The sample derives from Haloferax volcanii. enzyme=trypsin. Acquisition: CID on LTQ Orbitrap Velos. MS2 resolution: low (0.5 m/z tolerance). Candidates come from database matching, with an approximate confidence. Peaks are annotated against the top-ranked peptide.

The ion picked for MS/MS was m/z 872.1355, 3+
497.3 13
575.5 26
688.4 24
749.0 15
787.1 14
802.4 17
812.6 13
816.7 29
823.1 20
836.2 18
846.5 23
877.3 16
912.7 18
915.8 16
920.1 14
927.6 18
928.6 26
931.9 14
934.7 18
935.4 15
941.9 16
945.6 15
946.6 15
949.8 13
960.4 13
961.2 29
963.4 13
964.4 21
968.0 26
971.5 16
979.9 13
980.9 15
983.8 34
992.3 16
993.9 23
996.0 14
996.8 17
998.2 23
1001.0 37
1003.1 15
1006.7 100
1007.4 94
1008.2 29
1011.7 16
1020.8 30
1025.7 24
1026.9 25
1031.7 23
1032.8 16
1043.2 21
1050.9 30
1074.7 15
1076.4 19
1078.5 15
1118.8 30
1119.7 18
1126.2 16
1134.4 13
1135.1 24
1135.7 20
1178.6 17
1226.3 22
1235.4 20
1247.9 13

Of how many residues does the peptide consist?
Length: 24 residues.

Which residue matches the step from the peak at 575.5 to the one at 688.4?
Here the gap is 112.9, a match for leucine or isoleucine (L/I) with its residue mass of 113.1.

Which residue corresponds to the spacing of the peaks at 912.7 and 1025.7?
The spacing comes out at 113.0. That corresponds to leucine or isoleucine (L/I), residue mass 113.1.

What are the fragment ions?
[(575.5, "y5"), (688.4, "y6"), (816.7, "y7"), (1031.7, "y9"), (1118.8, "y10"), (1247.9, "y11"), (1001.0, "y18^2"), (1050.9, "y19^2"), (912.7, "b9"), (1025.7, "b10"), (749.0, "b14^2"), (836.2, "b16^2"), (964.4, "b18^2"), (1020.8, "b19^2"), (497.3, "b5-18"), (1032.8, "y9+i"), (1119.7, "y10+i")]

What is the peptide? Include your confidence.
EGQTVVAKVLEVNESSQQIDLSIK
Conf.: almost certain

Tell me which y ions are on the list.
y5, y6, y7, y9, y10, y11, y18 and y19.

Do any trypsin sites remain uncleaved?
Missed after K8; count 1.

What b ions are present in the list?
b9, b10, b14, b16, b18 and b19.

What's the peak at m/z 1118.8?
At m/z 1118.8 the ion is y10, which denotes the last 10 residues (SSQQIDLSIK), charge 1+.